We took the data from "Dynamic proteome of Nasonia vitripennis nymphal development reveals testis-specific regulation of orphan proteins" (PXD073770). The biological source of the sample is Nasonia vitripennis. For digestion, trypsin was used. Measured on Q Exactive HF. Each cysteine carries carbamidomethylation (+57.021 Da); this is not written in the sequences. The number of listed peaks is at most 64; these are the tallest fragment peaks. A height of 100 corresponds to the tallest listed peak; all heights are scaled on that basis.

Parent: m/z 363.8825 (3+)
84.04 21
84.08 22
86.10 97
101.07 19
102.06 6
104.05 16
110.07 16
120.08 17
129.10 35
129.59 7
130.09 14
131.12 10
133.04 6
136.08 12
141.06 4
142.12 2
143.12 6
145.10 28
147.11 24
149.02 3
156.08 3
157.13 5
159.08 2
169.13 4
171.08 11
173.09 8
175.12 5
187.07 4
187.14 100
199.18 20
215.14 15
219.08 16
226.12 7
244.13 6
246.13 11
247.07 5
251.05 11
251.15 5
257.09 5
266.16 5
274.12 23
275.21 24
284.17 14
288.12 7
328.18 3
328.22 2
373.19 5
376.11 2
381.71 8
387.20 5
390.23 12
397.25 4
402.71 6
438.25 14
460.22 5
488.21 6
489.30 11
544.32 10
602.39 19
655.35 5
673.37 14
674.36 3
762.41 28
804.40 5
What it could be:
1. TLICLVDKK	firm, 99%
Modifications: only the fixed ones; Elemental formula: C48H88N12O14S; Precursor error: -0.6 ppm; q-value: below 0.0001
Ions assigned: [(147.11, "y1"), (275.21, "y2"), (390.23, "y3"), (489.30, "y4"), (602.39, "y5"), (762.41, "y6"), (381.71, "y6^2"), (438.25, "y7^2"), (215.14, "b2"), (328.22, "b3"), (129.10, "y1-H2O"), (130.09, "y1-NH3"), (129.59, "y2-NH3^2"), (187.14, "a2"), (244.13, "DK internal"), (246.13, "IC-CO internal"), (274.12, "IC internal"), (387.20, "LIC internal"), (84.08, "imm. K-NH3"), (86.10, "imm. L/I"), (133.04, "imm. C(cam)")]
Apparently also in the isolation window: TADMEFLHK, 3+, precursor 364.51. Ions: b2 173.09, y2 284.17, b3 288.12, y4 544.32, y5 673.37, y6 804.40